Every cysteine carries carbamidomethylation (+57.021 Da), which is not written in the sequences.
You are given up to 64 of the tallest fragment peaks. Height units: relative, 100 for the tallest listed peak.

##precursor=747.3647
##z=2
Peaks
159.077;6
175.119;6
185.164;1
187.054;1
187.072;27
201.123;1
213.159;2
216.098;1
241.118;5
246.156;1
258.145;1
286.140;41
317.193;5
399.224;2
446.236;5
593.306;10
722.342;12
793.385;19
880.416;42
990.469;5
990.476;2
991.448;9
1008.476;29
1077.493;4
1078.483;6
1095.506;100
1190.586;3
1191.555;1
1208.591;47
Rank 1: DAVLSQSAEFEAAR (confident, 99%)
Chemical formula: C63H100N18O24 | Calculated mass: 1492.7158 Da | Explained intensity: 98% | Bond coverage: 12 of 13 | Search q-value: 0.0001 | From protein: Tetratricopeptide repeat protein 7B-like (LOC113505761, A0A7E5WU54) | Location: 324-337 | Observed mass: 1492.715 Da
Matched peaks: y10 (1095.506), y11 (1208.591), y8 (880.416), b3 (286.140), y9 (1008.476), b2 (187.072), y7 (793.385), y6 (722.342), y5 (593.306), y9-17 (991.448), a2 (159.077), y10-17 (1078.483), y1 (175.119), y3 (317.193), y4 (446.236), y9-18 (990.469), y10-18 (1077.493), y11-18 (1190.586), b4 (399.224), internal-VL (213.159), internal-SQ (216.098), internal-LS (201.123), internal-VL-28 (185.164), y11-17 (1191.555), a3 (258.145), y2 (246.156)

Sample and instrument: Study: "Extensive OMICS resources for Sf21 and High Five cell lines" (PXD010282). Species in the dataset: Spodoptera frugiperda and Trichoplusia ni. Experimental condition: strain: High Five; material: cells; extract: tryptic peptides, high pH reversed-phase prefractionated; method: MaxQuant Andromeda peak list, HCD FTMS. Peptides were produced with trypsin as the protease. Note that fragments of known charge are reported as if singly charged.